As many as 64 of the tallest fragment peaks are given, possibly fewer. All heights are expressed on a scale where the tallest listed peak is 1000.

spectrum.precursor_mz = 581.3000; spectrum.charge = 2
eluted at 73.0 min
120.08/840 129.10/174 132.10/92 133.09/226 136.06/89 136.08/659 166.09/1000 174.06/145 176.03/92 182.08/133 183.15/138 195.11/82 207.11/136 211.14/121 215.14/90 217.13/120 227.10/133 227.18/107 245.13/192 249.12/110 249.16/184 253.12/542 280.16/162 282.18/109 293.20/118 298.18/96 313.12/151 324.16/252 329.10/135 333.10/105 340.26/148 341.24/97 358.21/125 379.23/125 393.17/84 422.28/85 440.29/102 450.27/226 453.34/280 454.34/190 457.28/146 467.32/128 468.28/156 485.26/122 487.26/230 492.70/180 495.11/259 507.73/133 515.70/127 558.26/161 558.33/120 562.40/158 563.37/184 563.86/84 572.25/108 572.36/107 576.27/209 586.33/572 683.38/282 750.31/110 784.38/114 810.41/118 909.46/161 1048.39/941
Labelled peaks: 166.09 y1 +F, 253.12 y2 +S, 576.27 y5 +PPE, 457.28 b4, 586.33 b5 +E, 683.38 b6 +P, 909.46 b8 +PE, 558.26 y5-18, 558.33 a5, 324.16 int(EPP), 358.21 int(PFI), 487.26 int(PFIE)
Top candidate: VPFIEPPESF (confident, 99%)
Molecular formula: C57H80N10O16; Calculated monoisotopic mass: 1160.5754 Da; Share of listed intensity explained: 29%; Backbone bonds with an ion: 5 of 9; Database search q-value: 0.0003; Organism: Homo sapiens; Precursor neutral mass: 1160.585 Da; Residues the ladder does not order: V1-I4, P7-E8

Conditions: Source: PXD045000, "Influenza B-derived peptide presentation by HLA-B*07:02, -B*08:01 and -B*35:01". The material is from Homo sapiens. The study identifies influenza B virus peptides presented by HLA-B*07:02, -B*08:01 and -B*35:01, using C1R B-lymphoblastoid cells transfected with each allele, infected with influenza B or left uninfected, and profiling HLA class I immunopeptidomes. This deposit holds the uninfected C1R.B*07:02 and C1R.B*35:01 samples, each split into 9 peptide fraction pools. Recorded for this sample: strain: C1R.B*35:01; material: B-lymphoblastoid cells; genotype: transfected with HLA-B*35:01; treatment: uninfected; extract: HLA class I peptides immunopurified with W6/32 antibody; fraction: pool 8. Sample preparation did not include digestion with a protease. Instrument: Q Exactive.